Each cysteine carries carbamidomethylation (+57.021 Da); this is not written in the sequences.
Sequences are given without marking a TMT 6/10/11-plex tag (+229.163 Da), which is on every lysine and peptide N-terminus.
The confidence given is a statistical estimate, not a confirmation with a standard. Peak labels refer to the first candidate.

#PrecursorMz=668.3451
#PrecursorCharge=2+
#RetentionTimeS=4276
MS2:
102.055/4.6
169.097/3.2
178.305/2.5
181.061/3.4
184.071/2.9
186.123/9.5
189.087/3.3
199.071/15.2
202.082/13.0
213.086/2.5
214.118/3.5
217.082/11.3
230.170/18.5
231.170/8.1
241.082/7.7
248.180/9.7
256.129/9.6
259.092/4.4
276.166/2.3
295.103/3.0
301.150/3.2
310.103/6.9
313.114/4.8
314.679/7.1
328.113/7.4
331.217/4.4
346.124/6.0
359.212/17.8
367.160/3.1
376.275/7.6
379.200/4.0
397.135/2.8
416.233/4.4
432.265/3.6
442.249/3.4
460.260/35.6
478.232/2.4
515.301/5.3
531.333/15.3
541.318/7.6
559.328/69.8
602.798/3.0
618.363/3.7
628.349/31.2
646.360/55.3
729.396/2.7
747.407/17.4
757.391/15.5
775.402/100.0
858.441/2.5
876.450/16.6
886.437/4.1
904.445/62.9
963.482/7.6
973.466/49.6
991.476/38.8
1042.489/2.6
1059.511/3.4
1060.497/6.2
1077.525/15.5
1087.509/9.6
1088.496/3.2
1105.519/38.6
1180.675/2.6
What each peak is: [(775.402, "b5"), (559.328, "b3"), (904.445, "b6"), (646.360, "b4"), (973.466, "b7-18"), (991.476, "b7"), (1105.519, "b8"), (460.260, "b2"), (628.349, "b4-18"), (230.170, "cleaved tag"), (359.212, "b1"), (747.407, "a5"), (876.450, "a6"), (757.391, "b5-18"), (1077.525, "a8"), (531.333, "a3"), (199.071, "int(SE-18)"), (202.082, "int(SN)"), (217.082, "int(SE)"), (1087.509, "b8-18"), (186.123, "int(NV-28)"), (231.170, "y2"), (241.082, "int(EE-18)"), (963.482, "a7"), (541.318, "b3-18"), (328.113, "int(SEE-18)"), (346.124, "int(SEE)"), (102.055, "imm. E"), (331.217, "a1"), (259.092, "int(EE)"), (886.437, "b6-18"), (618.363, "a4"), (432.265, "a2"), (214.118, "int(NV)"), (442.249, "b2-18"), (189.087, "int(SE-28)"), (1088.496, "b8-17"), (301.150, "int(SNV)"), (184.071, "int(SN-18)")]
Candidates:
  ETVSEESNVL [high, 99%]
Elemental formula: C53[13C]4H95N12[15N]O23
Monoisotopic mass: 1334.6768 Da
Precursor mass error: -0.9 ppm
Precursor neutral mass: 1334.676 Da
Peptide ends: one end was not made by the enzyme

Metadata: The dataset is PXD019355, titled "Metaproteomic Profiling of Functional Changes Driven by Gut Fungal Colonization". Sample origin: Mus musculus. The digest was prepared with trypsin. Setup: Orbitrap Fusion Lumos, HCD.